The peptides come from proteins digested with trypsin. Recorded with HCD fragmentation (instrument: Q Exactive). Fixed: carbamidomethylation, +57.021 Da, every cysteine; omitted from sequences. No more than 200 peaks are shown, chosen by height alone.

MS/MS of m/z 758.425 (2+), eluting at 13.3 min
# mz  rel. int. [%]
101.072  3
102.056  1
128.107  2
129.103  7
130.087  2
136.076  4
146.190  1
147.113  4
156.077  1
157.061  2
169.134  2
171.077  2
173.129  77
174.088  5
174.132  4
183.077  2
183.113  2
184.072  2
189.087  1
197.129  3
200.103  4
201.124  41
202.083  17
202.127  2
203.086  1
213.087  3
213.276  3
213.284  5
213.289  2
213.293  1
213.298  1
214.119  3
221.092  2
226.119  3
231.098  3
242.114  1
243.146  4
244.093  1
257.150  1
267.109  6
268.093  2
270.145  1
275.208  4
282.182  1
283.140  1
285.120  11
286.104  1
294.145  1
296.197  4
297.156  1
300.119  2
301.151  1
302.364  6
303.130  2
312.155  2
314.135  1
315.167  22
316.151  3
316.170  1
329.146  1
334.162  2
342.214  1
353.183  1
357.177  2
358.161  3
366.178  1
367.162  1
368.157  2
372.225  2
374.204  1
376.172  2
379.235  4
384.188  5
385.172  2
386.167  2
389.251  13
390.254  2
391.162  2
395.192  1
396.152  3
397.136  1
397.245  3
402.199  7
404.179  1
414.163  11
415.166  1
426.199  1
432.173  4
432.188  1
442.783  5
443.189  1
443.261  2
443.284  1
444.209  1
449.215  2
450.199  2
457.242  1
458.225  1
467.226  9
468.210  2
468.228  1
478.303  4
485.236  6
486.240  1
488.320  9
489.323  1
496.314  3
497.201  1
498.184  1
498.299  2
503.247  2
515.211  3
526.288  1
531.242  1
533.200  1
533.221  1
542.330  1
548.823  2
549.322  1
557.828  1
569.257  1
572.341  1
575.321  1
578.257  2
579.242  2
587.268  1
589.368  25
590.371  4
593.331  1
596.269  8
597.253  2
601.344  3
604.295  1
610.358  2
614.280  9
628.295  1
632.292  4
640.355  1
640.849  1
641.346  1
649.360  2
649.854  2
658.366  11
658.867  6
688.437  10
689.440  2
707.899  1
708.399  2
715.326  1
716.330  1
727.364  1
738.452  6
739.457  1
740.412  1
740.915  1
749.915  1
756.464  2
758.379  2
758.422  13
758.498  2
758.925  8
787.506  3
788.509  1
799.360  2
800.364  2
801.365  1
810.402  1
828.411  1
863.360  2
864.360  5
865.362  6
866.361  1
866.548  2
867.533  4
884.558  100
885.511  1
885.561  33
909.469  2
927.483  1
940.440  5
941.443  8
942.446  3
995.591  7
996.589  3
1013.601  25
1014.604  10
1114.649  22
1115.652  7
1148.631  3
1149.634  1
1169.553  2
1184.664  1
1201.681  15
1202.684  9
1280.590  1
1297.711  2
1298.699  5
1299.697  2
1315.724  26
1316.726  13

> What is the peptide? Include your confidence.
- TVNSTEPVVTVNKK 99%

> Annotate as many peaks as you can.
m/z 102.056: E immonium
m/z 129.103: y1-H2O
m/z 130.087: y1-NH3
m/z 147.113: y1
m/z 169.134: PV-CO internal
m/z 171.077: ST-H2O internal
m/z 173.129: a2
m/z 174.088: NS-CO internal
m/z 174.132: a2 isotope
m/z 183.113: b2-H2O
m/z 184.072: NS-H2O internal
m/z 189.087: ST internal
m/z 197.129: PV internal
m/z 201.124: b2
m/z 202.083: NS internal
m/z 202.127: b2 isotope
m/z 203.086: NS internal isotope
m/z 213.087: TE-H2O internal
m/z 214.119: VN internal
m/z 231.098: TE internal
m/z 243.146: NK internal
m/z 275.208: y2
m/z 283.140: VNS-H2O internal
m/z 285.120: NST-H2O internal
m/z 296.197: PVV internal
m/z 297.156: b3-H2O
m/z 301.151: VNS internal
m/z 303.130: NST internal
m/z 315.167: b3
m/z 316.170: b3 isotope
m/z 342.214: VNK internal
m/z 372.225: y3-NH3
m/z 374.204: a4
m/z 384.188: b4-H2O
m/z 385.172: b4-NH3
m/z 389.251: y3
m/z 390.254: y3 isotope
m/z 397.245: PVVT internal
m/z 402.199: b4
m/z 432.173: NSTE internal
m/z 442.783: y8++
m/z 443.261: TVNK internal
m/z 443.284: y8++ isotope
m/z 485.236: b5-H2O
m/z 486.240: b5-H2O isotope
m/z 488.320: y4
m/z 489.323: y4 isotope
m/z 496.314: PVVTV internal
m/z 498.299: y9-H2O++
m/z 503.247: b5
m/z 548.823: y10-H2O++
m/z 549.322: y10-H2O++ isotope
m/z 557.828: y10++
m/z 572.341: y5-NH3
m/z 589.368: y5
m/z 590.371: y5 isotope
m/z 601.344: y11++
m/z 604.295: a6
m/z 610.358: PVVTVN internal
m/z 614.280: b6-H2O
m/z 632.292: b6
m/z 649.360: y12-H2O++
m/z 649.854: y12-NH3++
m/z 658.366: y12++
m/z 658.867: y12++ isotope
m/z 688.437: y6
m/z 689.440: y6 isotope
m/z 707.899: y13++
m/z 749.915: parent-NH3++
m/z 758.422: parent++
m/z 758.925: parent++ isotope
m/z 787.506: y7
m/z 788.509: y7 isotope
m/z 810.402: b8-H2O
m/z 828.411: b8
m/z 866.548: y8-H2O
m/z 867.533: y8-NH3
m/z 884.558: y8
m/z 885.561: y8 isotope
m/z 909.469: b9-H2O
m/z 927.483: b9
m/z 995.591: y9-H2O
m/z 996.589: y9-H2O isotope
m/z 1013.601: y9
m/z 1014.604: y9 isotope
m/z 1114.649: y10
m/z 1115.652: y10 isotope
m/z 1184.664: y11-NH3
m/z 1201.681: y11
m/z 1202.684: y11 isotope
m/z 1297.711: y12-H2O
m/z 1298.699: y12-NH3
m/z 1299.697: y12-NH3 isotope
m/z 1315.724: y12
m/z 1316.726: y12 isotope

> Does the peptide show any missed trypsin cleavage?
1 skipped, after K13.

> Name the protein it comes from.
Penicillin-binding protein activator (O6C86_11135, A0AAP3MDR9), residues 26 to 39 (not unique: other genes encoding it, 2).

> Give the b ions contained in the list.
b2, b3, b4, b5, b6, b8 and b9.